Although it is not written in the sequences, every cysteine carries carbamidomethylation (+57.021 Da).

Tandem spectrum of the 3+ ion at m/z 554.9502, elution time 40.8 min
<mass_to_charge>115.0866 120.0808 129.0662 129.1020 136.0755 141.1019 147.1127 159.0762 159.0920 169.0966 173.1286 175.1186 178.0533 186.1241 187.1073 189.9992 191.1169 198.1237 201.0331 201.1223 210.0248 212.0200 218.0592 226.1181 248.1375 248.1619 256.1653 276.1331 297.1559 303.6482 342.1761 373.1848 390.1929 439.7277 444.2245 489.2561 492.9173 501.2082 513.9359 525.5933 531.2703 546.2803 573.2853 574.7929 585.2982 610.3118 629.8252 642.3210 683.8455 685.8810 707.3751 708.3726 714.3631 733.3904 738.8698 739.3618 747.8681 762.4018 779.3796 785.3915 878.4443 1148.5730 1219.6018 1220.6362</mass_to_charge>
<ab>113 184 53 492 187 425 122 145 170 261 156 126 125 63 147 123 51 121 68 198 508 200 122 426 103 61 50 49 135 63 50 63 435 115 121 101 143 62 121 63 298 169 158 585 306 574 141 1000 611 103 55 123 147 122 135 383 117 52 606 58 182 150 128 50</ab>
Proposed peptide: APQFAGGGVVHGPTPRD (prob. 99%)
Modified residues: none
Chemical formula: C73H111N23O22
Matched intensity: 64%
Bonds covered: 11 of 16
Observed mass: 1661.829 Da
Termini: one end was not made by the enzyme
Residues whose order the peaks leave open: P13-D17
Matched peaks: {"120.0808": "immonium F", "129.0662": "AG internal", "141.1019": "a2", "169.0966": "b2", "198.1237": "PQ-CO internal", "226.1181": "PQ internal", "248.1375": "QF-CO internal", "256.1653": "GVV internal", "276.1331": "QF internal", "297.1559": "b3", "373.1848": "PQF internal", "390.1929": "y7++", "439.7277": "y8++", "444.2245": "b4", "489.2561": "y9++", "531.2703": "y16+++", "546.2803": "y11++", "574.7929": "y12++", "585.2982": "y5", "610.3118": "y13++", "629.8252": "b14-H2O++", "642.3210": "y6", "683.8455": "y14++", "738.8698": "y15-H2O++", "739.3618": "y15-NH3++", "747.8681": "y15++", "779.3796": "y7", "785.3915": "b9", "878.4443": "y8", "1148.5730": "y12", "1219.6018": "y13"}

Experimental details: Sampled organism(s): Amycolatopsis mediterranei S699. Sample conditions: material: cells. Proteolysis was carried out with trypsin. Mass spectrometer: Q Exactive.